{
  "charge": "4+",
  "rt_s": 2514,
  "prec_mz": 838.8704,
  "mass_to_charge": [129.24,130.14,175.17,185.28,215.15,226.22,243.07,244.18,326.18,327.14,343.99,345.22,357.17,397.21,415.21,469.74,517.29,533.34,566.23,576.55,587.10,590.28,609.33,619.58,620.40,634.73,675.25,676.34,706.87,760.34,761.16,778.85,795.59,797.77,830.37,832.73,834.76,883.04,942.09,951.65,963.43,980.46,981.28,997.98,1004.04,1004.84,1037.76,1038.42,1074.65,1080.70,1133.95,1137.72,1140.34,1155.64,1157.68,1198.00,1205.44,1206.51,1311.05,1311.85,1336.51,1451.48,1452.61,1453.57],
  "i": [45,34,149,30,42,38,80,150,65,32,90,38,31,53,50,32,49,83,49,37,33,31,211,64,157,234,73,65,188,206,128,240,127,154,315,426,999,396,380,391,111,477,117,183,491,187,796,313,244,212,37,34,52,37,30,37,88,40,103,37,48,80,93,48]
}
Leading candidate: [Acetyl]-AETADGSREDMMDHTSQVRDDTEISSTAVR [secure, 99%]
Modified residues: acetylation on the N-terminus
Theoretical neutral mass: 3351.4579 Da
Matched intensity: 68%
Bond coverage: 15 of 29
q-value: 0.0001
Protein's organism: Xenopus laevis
Stretches of unproven order: A1-E2, G6-R8, E9-D10, S16-D21, T22-I24, S26-V29
Ions assigned: {"parent-H2O^4": 834.76, "y28^3": 1037.76, "y27^3": 1004.04, "y26^3": 980.46, "y15^2": 832.73, "y16^2": 883.04, "y17^2": 951.65, "y25^3": 942.09, "b8": 830.37, "y19^2 or b10": 1074.65, "y17^3": 634.73, "b19^2 or y29^3": 1080.70, "y6": 620.40, "b21^3": 797.77, "y1": 175.17, "y9": 963.43, "b3": 343.99, "b11": 1205.44, "y5": 533.34, "b13": 1451.48, "b2": 243.07, "b3-H2O": 326.18, "b4-H2O": 397.21, "y20^2": 1140.34, "b4": 415.21, "b12": 1336.51, "a2": 215.15, "b11 iso1": 1206.51}

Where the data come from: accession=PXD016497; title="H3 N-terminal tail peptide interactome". Biological source: Xenopus laevis. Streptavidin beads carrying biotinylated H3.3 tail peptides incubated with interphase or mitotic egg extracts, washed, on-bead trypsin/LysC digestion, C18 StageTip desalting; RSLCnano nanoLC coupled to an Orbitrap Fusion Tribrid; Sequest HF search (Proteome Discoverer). Recorded for this sample: material: egg extract; extract: biotinylated H3.3 N-terminal tail peptide pull-down, streptavidin beads. Digestion enzyme: trypsin. Dissociation method: HCD. Fragment masses are of low resolution, good to about 0.5 m/z.